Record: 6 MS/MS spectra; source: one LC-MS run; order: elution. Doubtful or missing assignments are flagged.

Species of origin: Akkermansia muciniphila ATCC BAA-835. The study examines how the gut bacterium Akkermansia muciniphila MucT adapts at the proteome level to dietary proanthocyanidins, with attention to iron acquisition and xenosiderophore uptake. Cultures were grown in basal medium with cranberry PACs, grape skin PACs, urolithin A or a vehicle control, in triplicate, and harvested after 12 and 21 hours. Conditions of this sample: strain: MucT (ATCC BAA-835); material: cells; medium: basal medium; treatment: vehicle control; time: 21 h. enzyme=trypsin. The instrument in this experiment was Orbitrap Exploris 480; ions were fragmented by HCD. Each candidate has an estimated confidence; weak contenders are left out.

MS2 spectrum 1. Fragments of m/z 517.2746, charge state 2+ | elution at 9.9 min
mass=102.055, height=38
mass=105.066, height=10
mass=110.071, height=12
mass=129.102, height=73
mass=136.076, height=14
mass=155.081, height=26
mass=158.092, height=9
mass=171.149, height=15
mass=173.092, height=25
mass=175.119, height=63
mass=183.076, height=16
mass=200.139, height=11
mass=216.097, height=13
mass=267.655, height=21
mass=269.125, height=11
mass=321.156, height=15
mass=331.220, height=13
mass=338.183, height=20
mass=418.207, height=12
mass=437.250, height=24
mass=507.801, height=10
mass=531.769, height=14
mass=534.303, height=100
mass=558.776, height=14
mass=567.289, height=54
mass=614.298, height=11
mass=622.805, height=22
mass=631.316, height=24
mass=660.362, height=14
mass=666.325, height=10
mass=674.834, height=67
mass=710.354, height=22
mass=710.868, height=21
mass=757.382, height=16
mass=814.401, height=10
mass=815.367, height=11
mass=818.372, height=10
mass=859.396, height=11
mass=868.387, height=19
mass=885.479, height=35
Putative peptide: VVYEPDRR [high, 90%]
Matched intensity: 19%; Bond coverage: 3 of 7; Taxon: Akkermansia muciniphila
Peaks accounted for:
102.055	imm. E
136.076	imm. Y
158.092	y1-NH3
171.149	a2
175.119	y1
331.220	y2
418.207	y6++
818.372	y6-NH3

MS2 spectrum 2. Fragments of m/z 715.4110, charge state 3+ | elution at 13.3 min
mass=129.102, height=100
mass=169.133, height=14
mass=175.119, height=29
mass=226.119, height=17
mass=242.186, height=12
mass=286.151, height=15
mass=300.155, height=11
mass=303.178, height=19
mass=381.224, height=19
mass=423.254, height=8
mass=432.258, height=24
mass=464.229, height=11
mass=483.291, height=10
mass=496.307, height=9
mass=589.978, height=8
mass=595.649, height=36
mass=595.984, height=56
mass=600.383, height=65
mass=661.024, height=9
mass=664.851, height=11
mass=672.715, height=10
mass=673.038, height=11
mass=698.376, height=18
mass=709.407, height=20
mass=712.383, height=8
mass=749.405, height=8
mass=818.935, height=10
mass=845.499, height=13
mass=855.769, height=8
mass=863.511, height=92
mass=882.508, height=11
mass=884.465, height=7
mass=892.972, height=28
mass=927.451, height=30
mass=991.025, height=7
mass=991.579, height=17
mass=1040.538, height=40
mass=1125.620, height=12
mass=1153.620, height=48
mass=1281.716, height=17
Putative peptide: EDIERGQVIIKPGTVKPHK [high, 90%]
Matched intensity: 62%; Bond coverage: 5 of 18; Taxon: Akkermansia muciniphila
Peaks accounted for:
129.102	y1-H2O
242.186	int(IK)
286.151	int(ER)
381.224	y3
423.254	y8-H2O++
432.258	y8++
464.229	b8++
483.291	int(PGTVK)
496.307	y9++
600.383	y11-H2O++
709.407	precursor-H2O+++
845.499	y8-H2O
863.511	y8
882.508	b16++
927.451	b8
1040.538	b9
1125.620	a10
1153.620	b10
1281.716	b11

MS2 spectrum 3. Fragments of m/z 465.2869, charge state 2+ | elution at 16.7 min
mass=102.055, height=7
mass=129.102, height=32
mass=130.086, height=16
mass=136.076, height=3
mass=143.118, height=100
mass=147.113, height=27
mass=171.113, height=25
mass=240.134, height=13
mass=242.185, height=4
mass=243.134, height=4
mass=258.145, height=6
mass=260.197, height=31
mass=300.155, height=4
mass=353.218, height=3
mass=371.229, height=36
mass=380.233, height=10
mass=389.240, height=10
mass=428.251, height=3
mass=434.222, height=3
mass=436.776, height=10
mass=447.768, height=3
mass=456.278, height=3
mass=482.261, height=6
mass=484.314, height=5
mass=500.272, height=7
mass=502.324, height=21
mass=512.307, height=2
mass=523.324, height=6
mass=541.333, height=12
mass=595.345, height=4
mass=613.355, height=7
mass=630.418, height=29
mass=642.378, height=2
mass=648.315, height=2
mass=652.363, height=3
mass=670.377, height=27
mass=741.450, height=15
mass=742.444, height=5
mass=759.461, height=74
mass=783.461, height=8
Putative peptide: GIEKIELK [very high, 99%]
Matched intensity: 93%; Bond coverage: 7 of 7; Taxon: Akkermansia muciniphila
Peaks accounted for:
102.055	imm. E
129.102	y1-H2O
130.086	y1-NH3
143.118	a2
147.113	y1
171.113	b2
240.134	int(EK-H2O)
242.185	y2-H2O
243.134	int(IE)
258.145	int(EK)
260.197	y2
300.155	b3
371.229	y3-H2O
380.233	y6++
389.240	y3
428.251	b4
436.776	y7++
456.278	precursor-H2O++
484.314	y4-H2O
500.272	int(EKIE)
502.324	y4
523.324	b5-H2O
541.333	b5
630.418	y5
642.378	a6
652.363	b6-H2O
670.377	b6
741.450	y6-H2O
759.461	y6
783.461	b7

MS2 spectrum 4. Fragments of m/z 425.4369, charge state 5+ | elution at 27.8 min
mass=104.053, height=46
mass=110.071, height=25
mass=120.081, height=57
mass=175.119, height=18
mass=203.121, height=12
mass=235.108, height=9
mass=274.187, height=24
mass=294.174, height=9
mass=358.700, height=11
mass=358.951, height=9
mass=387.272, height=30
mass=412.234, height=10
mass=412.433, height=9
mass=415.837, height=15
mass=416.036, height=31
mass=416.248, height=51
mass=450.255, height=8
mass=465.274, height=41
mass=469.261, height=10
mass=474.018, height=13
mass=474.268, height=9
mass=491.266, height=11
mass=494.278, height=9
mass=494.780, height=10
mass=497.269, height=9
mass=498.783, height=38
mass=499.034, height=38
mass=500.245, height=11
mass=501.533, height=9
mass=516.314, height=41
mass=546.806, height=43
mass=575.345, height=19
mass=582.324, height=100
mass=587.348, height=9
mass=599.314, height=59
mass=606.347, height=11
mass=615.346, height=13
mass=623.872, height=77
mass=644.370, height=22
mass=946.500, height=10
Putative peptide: MVRDLDFPVRIHGAEIVR [very high, 99%]
Matched intensity: 50%; Bond coverage: 9 of 17; Taxon: Akkermansia muciniphila
Peaks accounted for:
104.053	imm. M
110.071	imm. H
120.081	imm. F
175.119	y1
203.121	a2
274.187	y2
294.174	y5++
387.272	y3
416.248	y11+++
465.274	y12+++
500.245	int(RDLD)
516.314	y4
575.345	y10++
587.348	y5
623.872	y11++
644.370	y6

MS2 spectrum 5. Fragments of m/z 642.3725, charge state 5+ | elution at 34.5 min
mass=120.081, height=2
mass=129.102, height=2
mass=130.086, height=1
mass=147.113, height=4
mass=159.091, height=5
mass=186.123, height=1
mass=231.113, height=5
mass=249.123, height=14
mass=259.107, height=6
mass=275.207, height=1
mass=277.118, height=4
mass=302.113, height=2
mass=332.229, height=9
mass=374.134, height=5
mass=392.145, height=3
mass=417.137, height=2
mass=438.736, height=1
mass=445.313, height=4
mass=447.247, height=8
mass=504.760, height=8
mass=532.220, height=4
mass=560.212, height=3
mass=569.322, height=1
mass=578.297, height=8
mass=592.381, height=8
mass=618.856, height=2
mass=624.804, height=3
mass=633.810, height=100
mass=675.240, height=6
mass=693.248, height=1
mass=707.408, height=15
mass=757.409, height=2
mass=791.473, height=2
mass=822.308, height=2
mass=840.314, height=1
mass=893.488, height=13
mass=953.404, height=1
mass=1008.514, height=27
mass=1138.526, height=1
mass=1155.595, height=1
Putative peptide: KLGDKRPAAEAVYNLFINATKKPLPVEPK [low, 60%]; else something unlisted [low, 40%]
Peaks accounted for:
120.081	imm. F
129.102	y1-H2O
130.086	y1-NH3
147.113	y1
618.856	b12++
757.409	b14++
791.473	y14++
Likely interfering peptide: EFDWDFIGKK/2 at m/z 642.82, with y2 275.207, b2 277.118, y3 332.229, b3 392.145, y4 445.313, y5 592.381, b5 693.248, y6 707.408, b6 840.314, y7 893.488, b7 953.404, y8 1008.514, b9 1138.526

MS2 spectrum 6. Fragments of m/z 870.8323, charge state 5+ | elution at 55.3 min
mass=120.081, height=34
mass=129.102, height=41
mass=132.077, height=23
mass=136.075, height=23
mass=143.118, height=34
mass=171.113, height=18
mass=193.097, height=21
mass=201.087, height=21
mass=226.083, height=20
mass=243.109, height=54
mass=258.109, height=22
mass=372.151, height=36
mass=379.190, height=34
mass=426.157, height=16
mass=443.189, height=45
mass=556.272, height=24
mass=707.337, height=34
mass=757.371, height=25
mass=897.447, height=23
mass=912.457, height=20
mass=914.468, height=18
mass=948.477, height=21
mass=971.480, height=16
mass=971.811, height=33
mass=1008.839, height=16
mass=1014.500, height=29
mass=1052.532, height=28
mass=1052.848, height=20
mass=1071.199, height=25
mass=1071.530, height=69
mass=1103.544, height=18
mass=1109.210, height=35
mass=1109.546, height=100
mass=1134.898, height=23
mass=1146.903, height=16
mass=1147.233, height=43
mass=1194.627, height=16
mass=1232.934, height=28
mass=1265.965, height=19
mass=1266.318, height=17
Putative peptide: NQEAIVDAALNGLEATDNFKLMQSLIKTMCDKHPDNSFK [high, 90%]
Matched intensity: 68%; Bond coverage: 10 of 38; Taxon: Akkermansia muciniphila
Peaks accounted for:
120.081	imm. F
129.102	y1-H2O
143.118	int(GL-CO)
171.113	int(GL)
201.087	int(EA)
226.083	b2-NH3
243.109	b2
258.109	int(QE)
372.151	b3
426.157	b4-NH3
443.189	b4
556.272	b5
707.337	y6
912.457	b9
971.480	y25+++
971.811	y25+++ isotope
1014.500	y26+++
1071.199	y28+++
1071.530	y28+++ isotope
1109.210	y29+++
1109.546	y19-H2O++
1146.903	y30+++
1147.233	y30+++ isotope